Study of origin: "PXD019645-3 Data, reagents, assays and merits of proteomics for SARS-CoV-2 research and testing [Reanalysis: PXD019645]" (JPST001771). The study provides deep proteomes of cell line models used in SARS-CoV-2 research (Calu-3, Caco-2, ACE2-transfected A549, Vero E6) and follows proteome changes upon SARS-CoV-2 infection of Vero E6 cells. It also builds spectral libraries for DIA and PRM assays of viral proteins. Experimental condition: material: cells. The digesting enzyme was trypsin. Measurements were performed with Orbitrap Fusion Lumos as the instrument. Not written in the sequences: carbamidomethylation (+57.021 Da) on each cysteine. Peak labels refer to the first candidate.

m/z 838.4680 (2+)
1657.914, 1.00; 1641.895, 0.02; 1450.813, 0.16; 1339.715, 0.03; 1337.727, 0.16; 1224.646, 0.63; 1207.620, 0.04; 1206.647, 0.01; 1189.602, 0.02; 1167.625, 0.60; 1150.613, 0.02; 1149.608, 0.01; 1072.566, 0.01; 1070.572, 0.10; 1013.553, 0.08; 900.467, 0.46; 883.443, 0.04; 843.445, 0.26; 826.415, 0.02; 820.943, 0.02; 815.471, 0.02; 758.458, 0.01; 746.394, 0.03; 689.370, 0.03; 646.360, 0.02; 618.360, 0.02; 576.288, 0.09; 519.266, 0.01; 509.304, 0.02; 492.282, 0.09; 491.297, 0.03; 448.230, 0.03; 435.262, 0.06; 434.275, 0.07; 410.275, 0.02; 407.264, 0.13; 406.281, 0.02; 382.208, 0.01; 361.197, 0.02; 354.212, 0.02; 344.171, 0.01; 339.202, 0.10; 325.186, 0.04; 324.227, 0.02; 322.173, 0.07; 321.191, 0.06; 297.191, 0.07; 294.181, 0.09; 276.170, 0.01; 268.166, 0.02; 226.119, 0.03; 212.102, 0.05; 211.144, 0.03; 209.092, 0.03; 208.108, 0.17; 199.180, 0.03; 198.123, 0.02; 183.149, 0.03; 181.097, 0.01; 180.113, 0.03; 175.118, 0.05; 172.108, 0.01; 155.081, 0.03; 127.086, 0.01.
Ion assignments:
127.086 → internal GP-CO
155.081 → internal GP
175.118 → y1
183.149 → internal PL-CO
198.123 → a2
208.108 → b2-H2O
209.092 → b2-NH3
211.144 → internal PL
212.102 → internal GPG
226.119 → b2
268.166 → internal LGP
321.191 → b3-H2O
322.173 → b3-NH3
324.227 → internal PLL
325.186 → internal LGPG
339.202 → b3
344.171 → y2-NH3
361.197 → y2
434.275 → b4-H2O
435.262 → b4-NH3
448.230 → y3
491.297 → b5-H2O
492.282 → b5-NH3
509.304 → b5
519.266 → y4
576.288 → y5
646.360 → b7-NH3
689.370 → y6
746.394 → y7
758.458 → b8-H2O
815.471 → b9-H2O
826.415 → y8-NH3
843.445 → y8
883.443 → y9-NH3
900.467 → y9
1013.553 → y10
1070.572 → y11
1149.608 → y12-H2O
1167.625 → y12
1207.620 → y13-NH3
1224.646 → y13
1337.727 → y14
1450.813 → y15
Interpretation: QPLLGPGLGPGLGASWR
ID confidence: very strong, 99%
Runners-up: -
Modified residues: none | Molecular formula: C77H122N22O20 | Theoretical neutral mass: 1674.9206 Da | Mass error: +0.5 ppm | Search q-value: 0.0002